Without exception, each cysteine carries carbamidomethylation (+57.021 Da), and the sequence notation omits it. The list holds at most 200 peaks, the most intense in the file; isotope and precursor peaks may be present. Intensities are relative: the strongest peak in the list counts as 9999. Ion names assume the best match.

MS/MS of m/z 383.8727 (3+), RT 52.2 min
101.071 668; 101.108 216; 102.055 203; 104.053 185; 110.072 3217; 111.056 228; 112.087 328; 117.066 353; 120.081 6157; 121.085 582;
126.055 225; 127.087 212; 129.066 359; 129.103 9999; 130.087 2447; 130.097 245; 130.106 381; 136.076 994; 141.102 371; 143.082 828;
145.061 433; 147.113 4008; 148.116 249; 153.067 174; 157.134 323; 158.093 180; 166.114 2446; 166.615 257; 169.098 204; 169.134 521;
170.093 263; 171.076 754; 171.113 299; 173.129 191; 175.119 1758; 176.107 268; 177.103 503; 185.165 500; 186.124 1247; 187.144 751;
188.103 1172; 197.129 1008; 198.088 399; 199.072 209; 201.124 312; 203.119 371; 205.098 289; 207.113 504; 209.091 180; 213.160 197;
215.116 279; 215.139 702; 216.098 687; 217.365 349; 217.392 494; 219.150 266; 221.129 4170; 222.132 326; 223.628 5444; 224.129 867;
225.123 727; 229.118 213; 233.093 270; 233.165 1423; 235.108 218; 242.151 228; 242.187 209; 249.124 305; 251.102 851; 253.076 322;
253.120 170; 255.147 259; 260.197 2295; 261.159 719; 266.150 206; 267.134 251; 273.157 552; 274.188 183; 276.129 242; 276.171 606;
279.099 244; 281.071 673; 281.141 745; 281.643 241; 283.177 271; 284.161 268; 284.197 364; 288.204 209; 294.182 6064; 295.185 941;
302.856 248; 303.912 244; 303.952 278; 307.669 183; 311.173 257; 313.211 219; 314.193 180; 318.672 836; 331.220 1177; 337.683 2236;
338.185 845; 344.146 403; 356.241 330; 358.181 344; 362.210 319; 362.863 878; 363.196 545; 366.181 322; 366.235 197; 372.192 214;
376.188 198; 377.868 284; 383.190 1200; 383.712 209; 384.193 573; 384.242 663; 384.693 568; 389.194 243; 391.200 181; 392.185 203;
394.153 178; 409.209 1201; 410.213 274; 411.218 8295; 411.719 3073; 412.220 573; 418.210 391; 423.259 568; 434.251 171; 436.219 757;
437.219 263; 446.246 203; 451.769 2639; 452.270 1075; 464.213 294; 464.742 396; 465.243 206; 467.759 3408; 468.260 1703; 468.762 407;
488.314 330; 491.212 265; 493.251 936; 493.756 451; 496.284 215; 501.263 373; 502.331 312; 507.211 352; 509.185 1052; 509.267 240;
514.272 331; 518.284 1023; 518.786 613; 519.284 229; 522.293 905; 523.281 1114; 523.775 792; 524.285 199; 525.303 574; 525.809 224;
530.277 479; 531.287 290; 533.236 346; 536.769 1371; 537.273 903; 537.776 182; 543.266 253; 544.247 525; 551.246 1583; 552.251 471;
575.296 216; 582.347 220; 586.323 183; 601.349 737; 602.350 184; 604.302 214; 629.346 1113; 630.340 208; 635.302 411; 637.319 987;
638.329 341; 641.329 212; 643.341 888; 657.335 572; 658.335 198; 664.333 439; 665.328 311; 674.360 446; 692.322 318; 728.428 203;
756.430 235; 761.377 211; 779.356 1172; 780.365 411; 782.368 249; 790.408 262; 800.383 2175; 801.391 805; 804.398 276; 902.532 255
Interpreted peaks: 411.218 [y6 2+]; 120.081 [imm. F]; 223.628 [y3 2+]; 467.759 [y7 2+]; 411.719 [y6 2+ 13C]; 166.114 [y2 2+]; 337.683 [y5 2+]; 175.119 [y1]; 468.260 [y7 2+ 13C]; 331.220 [y2]; 188.103 [a2]; 518.284 [y8 2+]; 224.129 [y3 2+ 13C]; 338.185 [y5 2+ 13C]; 281.141 [y4 2+]; 216.098 [b2]; 518.786 [y8 2+ 13C]; 121.085 [imm. F 13C]; 412.220 [y6 2+ 13C2]; 657.335 [y5-NH3]; 544.247 [y4-NH3]; 674.360 [y5]; 468.762 [y7 2+ 13C2]; 344.146 [int(IDD)]; 198.088 [b2-H2O]; 112.087 [imm. R-NH3]; 362.210 [int(TLF)]; 377.868 [precursor-H2O 3+]; 215.116 [y3-NH3 2+]; 804.398 [y6-NH3]; 491.212 [int(FIDD)]; 166.615 [y2 2+ 13C]; 311.173 [b3-H2O]; 543.266 [y4-H2O]; 281.643 [y4 2+ 13C]; 519.284 [y8 2+ 13C2]; 313.211 [y2-H2O]; 199.072 [b2-NH3]; 446.246 [y3]; 658.335 [y5-NH3 13C]; 376.188 [int(FID)]; 314.193 [y2-NH3]; 158.093 [y1-NH3]
Best hit: NTLFIDDRR (prob. 99%)
Mods: none; Formula: C49H80N16O16; Calculated mass: 1148.5938 Da; Mass error: +2.1 ppm; Backbone bonds with an ion: 8 of 8; Protein's organism: Mus musculus; Measured neutral mass: 1148.596 Da

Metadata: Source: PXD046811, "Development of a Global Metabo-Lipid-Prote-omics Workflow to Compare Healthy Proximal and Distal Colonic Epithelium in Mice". Sample origin: Mus musculus. The sample: genotype: wild type; health: healthy. Digested with trypsin. Acquisition: HCD on Q Exactive HF-X.